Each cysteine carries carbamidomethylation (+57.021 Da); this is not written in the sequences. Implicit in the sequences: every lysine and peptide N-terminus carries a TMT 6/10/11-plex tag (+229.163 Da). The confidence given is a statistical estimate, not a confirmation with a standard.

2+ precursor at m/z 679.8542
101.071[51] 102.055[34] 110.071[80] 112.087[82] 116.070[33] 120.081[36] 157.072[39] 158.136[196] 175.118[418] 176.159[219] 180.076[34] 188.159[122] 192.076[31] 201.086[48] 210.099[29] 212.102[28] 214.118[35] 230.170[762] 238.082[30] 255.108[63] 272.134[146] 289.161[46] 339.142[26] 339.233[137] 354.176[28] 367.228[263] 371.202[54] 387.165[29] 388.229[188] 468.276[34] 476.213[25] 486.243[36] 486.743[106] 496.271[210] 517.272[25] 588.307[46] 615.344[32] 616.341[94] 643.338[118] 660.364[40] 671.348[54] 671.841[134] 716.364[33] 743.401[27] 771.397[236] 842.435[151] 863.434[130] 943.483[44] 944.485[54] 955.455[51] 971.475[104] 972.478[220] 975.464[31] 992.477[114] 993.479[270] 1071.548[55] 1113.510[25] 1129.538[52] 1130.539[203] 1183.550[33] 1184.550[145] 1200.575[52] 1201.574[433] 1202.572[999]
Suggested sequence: HEFQAEVNR, very high
Elemental formula: C56[13C]4H92N17[15N]O18
Bond coverage: 8 of 8
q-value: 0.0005
Protein match: Histidine kinase/HSP90-like ATPase domain-containing protein (NEMVEDRAFT_v1g181671, A7RT97)
What each peak is:
101.071	immonium Q
102.055	immonium E
110.071	immonium H
112.087	immonium R-NH3
120.081	immonium F
175.118	y1
230.170	whole tag
272.134	y2-NH3
289.161	y2
339.233	a1
367.228	b1
371.202	y3-NH3
388.229	y3
468.276	a2
476.213	internal EFQA
486.243	b6++
496.271	b2
517.272	y4
588.307	y5
615.344	a3
643.338	b3
716.364	y6
743.401	a4
771.397	b4
842.435	b5
863.434	y7
943.483	a6
971.475	b6
992.477	y8

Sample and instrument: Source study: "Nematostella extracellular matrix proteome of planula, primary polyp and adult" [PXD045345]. Species: Nematostella vectensis. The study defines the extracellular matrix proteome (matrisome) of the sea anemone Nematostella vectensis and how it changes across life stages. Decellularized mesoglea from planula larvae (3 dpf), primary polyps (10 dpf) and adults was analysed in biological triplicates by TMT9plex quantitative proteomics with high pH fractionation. Recorded for this sample: material: decellularized mesoglea (extracellular matrix). Digestion enzyme: trypsin. The mass spectrometer was Q Exactive.